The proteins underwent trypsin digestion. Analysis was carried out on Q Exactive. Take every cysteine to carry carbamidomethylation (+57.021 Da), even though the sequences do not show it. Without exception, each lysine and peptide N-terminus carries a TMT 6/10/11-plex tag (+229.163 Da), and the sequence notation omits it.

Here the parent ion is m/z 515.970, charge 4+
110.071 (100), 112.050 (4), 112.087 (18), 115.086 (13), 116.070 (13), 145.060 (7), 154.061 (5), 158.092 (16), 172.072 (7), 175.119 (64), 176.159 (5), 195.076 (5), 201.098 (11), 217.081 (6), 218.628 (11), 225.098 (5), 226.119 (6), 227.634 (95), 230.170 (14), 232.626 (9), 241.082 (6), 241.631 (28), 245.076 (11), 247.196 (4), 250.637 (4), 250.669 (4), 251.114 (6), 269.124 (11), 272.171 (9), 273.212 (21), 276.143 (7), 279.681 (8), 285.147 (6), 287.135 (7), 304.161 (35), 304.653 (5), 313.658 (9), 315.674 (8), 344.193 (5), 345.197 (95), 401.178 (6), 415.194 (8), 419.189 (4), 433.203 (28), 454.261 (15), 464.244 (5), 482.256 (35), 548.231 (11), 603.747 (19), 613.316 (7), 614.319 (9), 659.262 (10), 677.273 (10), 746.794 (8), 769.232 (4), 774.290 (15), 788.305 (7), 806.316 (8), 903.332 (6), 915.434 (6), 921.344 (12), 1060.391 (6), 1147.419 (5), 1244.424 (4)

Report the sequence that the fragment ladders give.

A neutral mass of 2059.851 Da follows from the precursor at m/z 515.970 with charge 4+.

y series, read from the C-terminus, starting from water plus a proton (19.018):
y1 175.119: +156.101 = R
y2 304.161: +129.042 = E
y3 433.203: +129.042 = E
y4 548.231: +115.028 = D
y5 677.273: +129.042 = E
y6 806.316: +129.043 = E
y7 921.344: +115.028 = D
Last y -> MH+ (whole peptide): 1139.51 = an unassigned stretch

b fragments, read from the N-terminus, starting with one proton (1.007):
b1 345.197: +344.190 = maybe D, after taking off the terminal +229.16
b2 482.256: +137.059 = H

b 482.256 plus y 921.344 differs from the neutral mass plus two protons by 658.27 = an unassigned stretch

Putting the steps together: [344.190 Da]H[658.27 Da]DEEDEER. This is not a full sequence.

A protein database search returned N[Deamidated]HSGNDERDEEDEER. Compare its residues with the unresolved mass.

[TMT6plex]-N[Deamidated] accounts for the 344.190 gap (calc. 344.190).
SGNDER accounts for the 658.27 gap (calc. 658.267).
The peptide's calculated mass is 2059.852 Da.

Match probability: 99%
What each peak is:
110.07: immonium H
345.20: b1
175.12: y1
482.26: b2
304.16: y2
433.20: y3
241.63: b2(2+)
603.75: y9(2+)
112.09: immonium R-NH3
158.09: y1-NH3
454.26: a2
230.17: whole tag
921.34: y7
245.08: int(DE)
548.23: y4
677.27: y5
659.26: y5-H2O
232.63: b2-H2O(2+)
313.66: b4(2+)
415.19: y3-H2O
746.79: y12(2+)
806.32: y6
287.14: y2-NH3
788.31: y6-H2O
276.14: b3-H2O(2+)
172.07: int(GN)
145.06: int(SG)
285.15: b3(2+)
401.18: int(DER)
903.33: y7-H2O
217.08: int(DE-CO)
304.65: b4-H2O(2+)
225.10: int(HS)
464.24: b2-H2O
419.19: b9(3+)